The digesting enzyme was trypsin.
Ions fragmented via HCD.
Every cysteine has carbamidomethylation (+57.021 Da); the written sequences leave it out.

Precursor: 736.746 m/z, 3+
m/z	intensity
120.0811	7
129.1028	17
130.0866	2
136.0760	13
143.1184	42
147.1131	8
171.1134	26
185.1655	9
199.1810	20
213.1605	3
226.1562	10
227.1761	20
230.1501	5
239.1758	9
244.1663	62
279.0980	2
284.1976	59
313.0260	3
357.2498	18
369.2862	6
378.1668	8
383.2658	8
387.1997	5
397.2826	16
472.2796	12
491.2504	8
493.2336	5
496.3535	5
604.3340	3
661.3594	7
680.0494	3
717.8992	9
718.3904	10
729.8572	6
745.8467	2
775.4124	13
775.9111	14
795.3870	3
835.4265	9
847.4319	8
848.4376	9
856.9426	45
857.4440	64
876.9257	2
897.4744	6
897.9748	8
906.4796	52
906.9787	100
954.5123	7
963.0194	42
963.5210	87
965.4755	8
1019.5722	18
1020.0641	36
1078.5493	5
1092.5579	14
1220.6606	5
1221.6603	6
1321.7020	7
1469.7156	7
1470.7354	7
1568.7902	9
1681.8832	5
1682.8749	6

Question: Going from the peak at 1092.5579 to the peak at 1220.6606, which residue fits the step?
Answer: gap=128.1027; residue=lysine (K); residue mass=128.0950

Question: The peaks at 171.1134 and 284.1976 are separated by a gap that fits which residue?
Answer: Peak-to-peak difference 113.0842; matches leucine or isoleucine (L/I), residue mass 113.0841.

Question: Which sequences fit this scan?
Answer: GIILVYDITKKETFDDLPK
P(correct): 98%

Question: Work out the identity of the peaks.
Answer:
120.0811,immonium F
129.1028,y1-H2O
130.0866,y1-NH3
136.0760,immonium Y
143.1184,a2
147.1131,y1
171.1134,b2
185.1655,internal-LV-CO
199.1810,internal-II-CO
213.1605,internal-LV
226.1562,y2-H2O
227.1761,internal-II
230.1501,internal-TK
244.1663,y2
279.0980,internal-YD
284.1976,b3
357.2498,y3
369.2862,a4
378.1668,internal-VYD
397.2826,b4
472.2796,y4
491.2504,internal-LVYD
493.2336,internal-YDIT
496.3535,b5
661.3594,y11²⁺
680.0494,y17³⁺
717.8992,y12²⁺
775.4124,y13²⁺
775.9111,y13²⁺ M+1
835.4265,y7
848.4376,y14-NH3²⁺
856.9426,y14²⁺
857.4440,y14²⁺ M+1
897.4744,y15-H2O²⁺
897.9748,y15-NH3²⁺
906.4796,y15²⁺
906.9787,y15²⁺ M+1
954.5123,y16-NH3²⁺
963.0194,y16²⁺
963.5210,y16²⁺ M+1
1019.5722,y17²⁺
1092.5579,y9
1220.6606,y10
1221.6603,y10 M+1
1321.7020,y11